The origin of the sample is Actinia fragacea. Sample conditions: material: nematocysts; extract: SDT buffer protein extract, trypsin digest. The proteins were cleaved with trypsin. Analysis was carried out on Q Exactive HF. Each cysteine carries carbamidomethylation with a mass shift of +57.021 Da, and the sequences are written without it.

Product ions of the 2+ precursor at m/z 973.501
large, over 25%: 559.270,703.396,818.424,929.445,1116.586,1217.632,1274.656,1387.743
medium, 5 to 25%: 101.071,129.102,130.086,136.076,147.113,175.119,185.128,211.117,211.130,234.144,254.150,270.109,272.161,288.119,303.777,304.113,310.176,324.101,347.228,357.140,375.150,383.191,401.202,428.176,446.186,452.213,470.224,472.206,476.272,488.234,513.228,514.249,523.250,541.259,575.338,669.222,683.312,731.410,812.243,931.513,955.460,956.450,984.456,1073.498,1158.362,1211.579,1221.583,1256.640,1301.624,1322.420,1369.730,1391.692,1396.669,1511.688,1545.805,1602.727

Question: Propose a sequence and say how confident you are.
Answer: IASESALGTGQLN[Deamidated]GAVELSK
Certainty: 0.99

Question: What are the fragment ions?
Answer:
101.071 → Imm-Q
129.102 → y1-H2O
130.086 → y1-NH3
147.113 → y1
185.128 → b2
234.144 → y2
254.150 → b3-H2O
270.109 → int ASE-H2O
272.161 → b3
288.119 → int ASE
304.113 → int SES
347.228 → y3
375.150 → int ASES
383.191 → b4-H2O
401.202 → b4
470.224 → b5-H2O
476.272 → y4
488.234 → b5
541.259 → b6-H2O
559.270 → b6
575.338 → y5
703.396 → y7
818.424 → y8
931.513 → y9
1116.586 → y11
1217.632 → y12
1256.640 → y13-H2O
1274.656 → y13
1369.730 → y14-H2O
1387.743 → y14
1545.805 → y16

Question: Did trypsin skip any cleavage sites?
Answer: There are none.